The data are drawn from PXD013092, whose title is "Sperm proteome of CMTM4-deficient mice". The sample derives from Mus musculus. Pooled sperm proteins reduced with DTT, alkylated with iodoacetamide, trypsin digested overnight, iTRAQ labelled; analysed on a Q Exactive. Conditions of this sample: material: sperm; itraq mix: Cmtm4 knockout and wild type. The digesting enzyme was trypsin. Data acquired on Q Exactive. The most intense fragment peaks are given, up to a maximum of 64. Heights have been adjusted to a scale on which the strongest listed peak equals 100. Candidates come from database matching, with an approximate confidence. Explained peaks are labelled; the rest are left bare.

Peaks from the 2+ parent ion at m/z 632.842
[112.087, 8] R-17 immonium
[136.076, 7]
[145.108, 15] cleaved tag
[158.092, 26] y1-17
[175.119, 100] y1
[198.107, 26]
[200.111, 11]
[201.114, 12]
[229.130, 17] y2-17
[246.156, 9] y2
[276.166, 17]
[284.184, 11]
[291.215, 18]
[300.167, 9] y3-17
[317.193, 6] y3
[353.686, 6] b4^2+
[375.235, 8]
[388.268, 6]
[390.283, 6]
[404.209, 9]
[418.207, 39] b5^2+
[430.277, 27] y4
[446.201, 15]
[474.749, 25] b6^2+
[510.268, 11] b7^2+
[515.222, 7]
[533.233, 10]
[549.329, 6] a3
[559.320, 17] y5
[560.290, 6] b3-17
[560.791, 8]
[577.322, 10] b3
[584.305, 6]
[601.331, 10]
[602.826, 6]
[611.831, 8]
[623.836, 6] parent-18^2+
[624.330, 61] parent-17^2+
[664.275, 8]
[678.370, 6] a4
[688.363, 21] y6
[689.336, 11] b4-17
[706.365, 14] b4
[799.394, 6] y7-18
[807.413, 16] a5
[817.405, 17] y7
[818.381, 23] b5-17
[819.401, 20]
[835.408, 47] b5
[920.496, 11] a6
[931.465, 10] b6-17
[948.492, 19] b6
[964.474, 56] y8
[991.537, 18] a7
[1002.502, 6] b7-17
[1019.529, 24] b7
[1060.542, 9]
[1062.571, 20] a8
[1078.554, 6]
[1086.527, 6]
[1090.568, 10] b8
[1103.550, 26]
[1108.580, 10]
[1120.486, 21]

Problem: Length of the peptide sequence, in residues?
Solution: Peptide length = 9 residues.

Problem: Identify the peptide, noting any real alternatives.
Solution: [iTRAQ4plex]-RFEEELAAR
Est. probability: 99%

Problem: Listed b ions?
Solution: b3, b4, b5, b6, b7 and b8.

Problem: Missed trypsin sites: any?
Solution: 1 (after R1).